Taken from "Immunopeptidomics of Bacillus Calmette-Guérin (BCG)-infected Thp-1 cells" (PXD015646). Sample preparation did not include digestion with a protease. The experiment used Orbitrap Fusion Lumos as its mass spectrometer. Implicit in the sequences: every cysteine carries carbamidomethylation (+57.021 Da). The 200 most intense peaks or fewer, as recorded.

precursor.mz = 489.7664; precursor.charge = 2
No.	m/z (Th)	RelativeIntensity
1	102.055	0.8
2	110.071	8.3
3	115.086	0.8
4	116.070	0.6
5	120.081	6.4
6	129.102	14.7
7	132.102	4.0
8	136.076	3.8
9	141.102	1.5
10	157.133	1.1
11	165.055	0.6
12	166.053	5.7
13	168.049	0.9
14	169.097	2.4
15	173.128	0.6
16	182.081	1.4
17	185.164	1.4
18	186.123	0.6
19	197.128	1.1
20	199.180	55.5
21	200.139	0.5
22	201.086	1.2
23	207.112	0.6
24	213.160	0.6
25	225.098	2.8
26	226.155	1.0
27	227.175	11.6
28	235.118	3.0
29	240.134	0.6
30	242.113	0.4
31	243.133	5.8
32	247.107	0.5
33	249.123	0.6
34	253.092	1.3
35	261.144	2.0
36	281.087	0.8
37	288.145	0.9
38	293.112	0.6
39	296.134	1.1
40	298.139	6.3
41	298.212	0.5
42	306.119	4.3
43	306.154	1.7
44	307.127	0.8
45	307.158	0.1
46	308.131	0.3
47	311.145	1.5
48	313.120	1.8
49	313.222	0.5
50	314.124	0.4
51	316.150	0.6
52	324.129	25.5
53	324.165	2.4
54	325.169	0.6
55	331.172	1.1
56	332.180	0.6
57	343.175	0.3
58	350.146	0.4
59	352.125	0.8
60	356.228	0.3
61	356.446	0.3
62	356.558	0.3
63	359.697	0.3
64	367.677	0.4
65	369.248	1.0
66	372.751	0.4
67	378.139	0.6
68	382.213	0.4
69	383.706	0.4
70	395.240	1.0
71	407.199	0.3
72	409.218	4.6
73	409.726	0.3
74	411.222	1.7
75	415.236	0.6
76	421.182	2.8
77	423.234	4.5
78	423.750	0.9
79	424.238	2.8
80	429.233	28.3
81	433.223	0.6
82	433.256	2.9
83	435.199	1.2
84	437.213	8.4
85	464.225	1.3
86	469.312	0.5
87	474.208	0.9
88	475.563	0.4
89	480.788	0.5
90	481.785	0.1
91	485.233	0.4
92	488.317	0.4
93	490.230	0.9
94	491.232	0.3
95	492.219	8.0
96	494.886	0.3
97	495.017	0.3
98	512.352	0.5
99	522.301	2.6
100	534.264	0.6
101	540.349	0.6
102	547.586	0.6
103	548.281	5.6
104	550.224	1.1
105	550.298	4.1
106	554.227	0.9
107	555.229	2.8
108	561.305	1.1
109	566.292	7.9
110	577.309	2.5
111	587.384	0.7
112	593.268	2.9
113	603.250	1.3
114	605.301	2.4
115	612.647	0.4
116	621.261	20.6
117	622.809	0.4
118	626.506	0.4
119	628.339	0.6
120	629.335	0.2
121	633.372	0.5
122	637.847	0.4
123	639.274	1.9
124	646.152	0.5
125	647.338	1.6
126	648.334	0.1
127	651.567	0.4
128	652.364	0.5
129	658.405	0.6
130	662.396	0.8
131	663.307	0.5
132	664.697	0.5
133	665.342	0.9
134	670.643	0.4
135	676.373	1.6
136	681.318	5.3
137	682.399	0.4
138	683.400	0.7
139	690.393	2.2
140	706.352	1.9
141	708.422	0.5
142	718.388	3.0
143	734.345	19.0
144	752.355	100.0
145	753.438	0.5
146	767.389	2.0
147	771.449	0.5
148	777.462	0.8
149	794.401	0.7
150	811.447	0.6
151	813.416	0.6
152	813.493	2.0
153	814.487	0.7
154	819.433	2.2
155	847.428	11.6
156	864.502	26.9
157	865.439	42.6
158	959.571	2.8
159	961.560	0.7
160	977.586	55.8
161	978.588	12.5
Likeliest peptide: IIADHPAEL
Confidence in the match: 99%
Mods: none
Error: +0.1 ppm
Cleavages seen: 8 of 8
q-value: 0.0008
Protein match: Runt-related transcription factor 2 (RUNX2, Q13950)
Stretches of unproven order: none
Fragment matches: 752.355: y7 | 199.180: a2 | 865.439: y8 | 429.233: y4 | 324.129: int ADH | 734.345: y7-H2O | 847.428: b8 | 227.175: b2 | 437.213: int IADH | 110.071: imm. H | 566.292: y5 | 298.139: int PAE | 243.133: y2-H2O | 548.281: y5-H2O | 681.318: y6 | 550.298: b5 | 132.102: y1 | 235.118: int HP | 718.388: b7 | 225.098: int DH-CO | 421.182: int ADHP | 522.301: a5 | 169.097: int PA | 690.393: a7 | 819.433: a8 | 261.144: y2 | 306.154: int HPA | 411.222: y4-H2O | 141.102: int PA-CO | 253.092: int DH | 201.086: int AE | 435.199: int HPAE | 102.055: imm. E | 433.223: y8^2 | 332.180: y3 | 663.307: y6-H2O | 298.212: b3 | 367.677: y7-H2O^2 | 350.146: int DHP | 359.697: b7^2 | 307.158: int HPA iso1